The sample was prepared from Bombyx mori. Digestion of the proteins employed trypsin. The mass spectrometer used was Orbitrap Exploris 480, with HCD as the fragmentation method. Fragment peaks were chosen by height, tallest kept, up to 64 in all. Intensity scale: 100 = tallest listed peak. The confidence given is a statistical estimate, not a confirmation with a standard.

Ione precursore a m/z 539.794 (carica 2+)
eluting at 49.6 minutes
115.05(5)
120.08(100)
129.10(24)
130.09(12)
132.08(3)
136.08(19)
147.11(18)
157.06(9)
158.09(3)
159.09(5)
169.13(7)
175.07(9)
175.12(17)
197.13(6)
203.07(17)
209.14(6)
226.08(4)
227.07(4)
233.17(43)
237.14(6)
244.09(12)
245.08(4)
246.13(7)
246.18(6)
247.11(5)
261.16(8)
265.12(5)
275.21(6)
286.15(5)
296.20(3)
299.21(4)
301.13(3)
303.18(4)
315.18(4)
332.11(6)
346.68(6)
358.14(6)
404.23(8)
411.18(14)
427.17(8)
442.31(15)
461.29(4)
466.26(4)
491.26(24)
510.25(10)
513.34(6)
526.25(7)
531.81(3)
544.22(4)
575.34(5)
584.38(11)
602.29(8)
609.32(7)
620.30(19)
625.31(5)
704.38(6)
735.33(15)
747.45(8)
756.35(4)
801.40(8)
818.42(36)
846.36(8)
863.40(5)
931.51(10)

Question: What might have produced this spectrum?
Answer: FLNENWKK
Est. probability: 0.90
Could also be: nothing close

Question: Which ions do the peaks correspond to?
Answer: immonium F (120.08), a2 (233.17), y6 (818.42), y1-18 (129.10), y1 (147.11), y1-17 (130.09), y7 (931.51), y6-17 (801.40), b2 (261.16), NEN internal (358.14), y2 (275.21), y5 (704.38), immonium W (159.09), y4 (575.34), y3 (461.29), NENW internal (544.22), y7^2 (466.26)
Looks chimeric with: SWHVVM(ox)QDESTQR [z=3] - y1 (175.12), y2 (303.18), y3 (404.23), b3 (411.18), y4 (491.26), b4 (510.25), b5 (609.32), y5 (620.30), y6 (735.33), b6 (756.35)